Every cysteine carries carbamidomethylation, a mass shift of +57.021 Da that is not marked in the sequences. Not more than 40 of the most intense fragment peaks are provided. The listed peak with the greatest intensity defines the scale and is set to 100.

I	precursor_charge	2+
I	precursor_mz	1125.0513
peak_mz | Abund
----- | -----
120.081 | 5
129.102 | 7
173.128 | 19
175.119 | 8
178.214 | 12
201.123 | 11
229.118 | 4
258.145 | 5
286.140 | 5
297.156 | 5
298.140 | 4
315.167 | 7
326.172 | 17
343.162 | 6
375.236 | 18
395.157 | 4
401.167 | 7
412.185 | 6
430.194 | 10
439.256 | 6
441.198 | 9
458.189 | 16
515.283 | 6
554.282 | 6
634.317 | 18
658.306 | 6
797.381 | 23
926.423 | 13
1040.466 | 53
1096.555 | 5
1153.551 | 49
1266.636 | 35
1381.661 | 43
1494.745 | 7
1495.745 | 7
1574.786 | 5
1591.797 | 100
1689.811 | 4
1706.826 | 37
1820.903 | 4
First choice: SLGN(deam)GIDPLDIINEYGSDSLR, 99%
PTMs: deamidation on N4 | Calculated monoisotopic mass: 2248.0859 Da | Error: +0.9 ppm | Matched intensity: 88% | Neutral mass: 2248.088 Da
Peak labels: 1591.80: y14, 1040.47: y9, 1153.55: y10, 1381.66: y12, 1706.83: y15, 1266.64: y11, 797.38: y7, 173.13: a2, 375.24: y3, 634.32: y6, 326.17: IDP internal, 926.42: y8, 201.12: b2, 430.19: b5, 441.20: DPLD internal, 175.12: y1, 401.17: N(deam)GID internal, 1495.75: y13 isotope, 1494.75: y13, 412.19: b5-18, 658.31: b7, 439.26: IDPL internal, 343.16: LGN(deam)G internal, 1574.79: y14-17, 286.14: LGN(deam) internal, 1096.56: b11, 258.15: b3, 229.12: ID internal, 1689.81: y15-17

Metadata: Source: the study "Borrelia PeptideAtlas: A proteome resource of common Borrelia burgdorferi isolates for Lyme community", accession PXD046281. The sample material stems from Borreliella burgdorferi. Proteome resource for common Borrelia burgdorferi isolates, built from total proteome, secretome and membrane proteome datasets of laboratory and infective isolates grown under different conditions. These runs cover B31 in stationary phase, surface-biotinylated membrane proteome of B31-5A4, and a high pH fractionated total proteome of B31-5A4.